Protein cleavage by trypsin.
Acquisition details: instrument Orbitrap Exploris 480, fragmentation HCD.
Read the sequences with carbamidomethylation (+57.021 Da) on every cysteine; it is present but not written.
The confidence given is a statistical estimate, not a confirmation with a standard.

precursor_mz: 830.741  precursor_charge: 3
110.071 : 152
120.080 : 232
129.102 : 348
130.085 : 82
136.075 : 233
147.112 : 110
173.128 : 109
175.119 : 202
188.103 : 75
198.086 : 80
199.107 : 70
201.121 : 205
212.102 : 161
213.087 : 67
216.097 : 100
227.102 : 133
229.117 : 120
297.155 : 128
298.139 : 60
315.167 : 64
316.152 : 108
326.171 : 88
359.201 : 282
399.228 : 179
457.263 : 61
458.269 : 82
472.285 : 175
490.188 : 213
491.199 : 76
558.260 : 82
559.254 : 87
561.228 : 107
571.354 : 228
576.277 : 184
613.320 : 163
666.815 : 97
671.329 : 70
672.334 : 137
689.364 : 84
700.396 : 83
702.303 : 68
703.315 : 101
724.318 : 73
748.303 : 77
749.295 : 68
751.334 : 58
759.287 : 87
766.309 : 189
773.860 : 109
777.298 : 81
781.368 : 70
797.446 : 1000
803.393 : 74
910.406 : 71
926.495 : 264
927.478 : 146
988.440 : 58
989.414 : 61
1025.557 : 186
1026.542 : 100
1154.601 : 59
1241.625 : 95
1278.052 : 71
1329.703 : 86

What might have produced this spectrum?
1. NTVNFIPNYDASEVEPEVLPSR 99%

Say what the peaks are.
{"175.12": "y1", "359.20": "y3", "472.29": "y4", "571.35": "y5", "700.40": "y6", "797.45": "y7", "399.23": "y7++", "926.50": "y8", "1025.56": "y9", "1154.60": "y10", "1241.63": "y11", "216.10": "b2", "315.17": "b3", "576.28": "b5", "689.36": "b6", "198.09": "b2-H2O", "297.16": "b3-H2O", "298.14": "b3-NH3", "558.26": "b5-H2O", "559.25": "b5-NH3", "672.33": "b6-NH3", "188.10": "a2", "173.13": "TV-CO internal", "199.11": "EP-CO internal", "201.12": "TV internal", "212.10": "PN internal", "227.10": "EP internal", "229.12": "EV internal", "316.15": "SEV internal", "326.17": "VEP internal", "490.19": "PNYD internal", "561.23": "PNYDA internal", "120.08": "imm. F", "136.08": "imm. Y"}

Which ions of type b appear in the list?
b2, b3, b5 and b6.

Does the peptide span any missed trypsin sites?
There are none.

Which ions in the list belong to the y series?
y1, y3, y4, y5, y6, y7, y8, y9, y10 and y11.

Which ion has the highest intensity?
m/z 797.446: y7, the last 7 residues (PEVLPSR), charge 1+.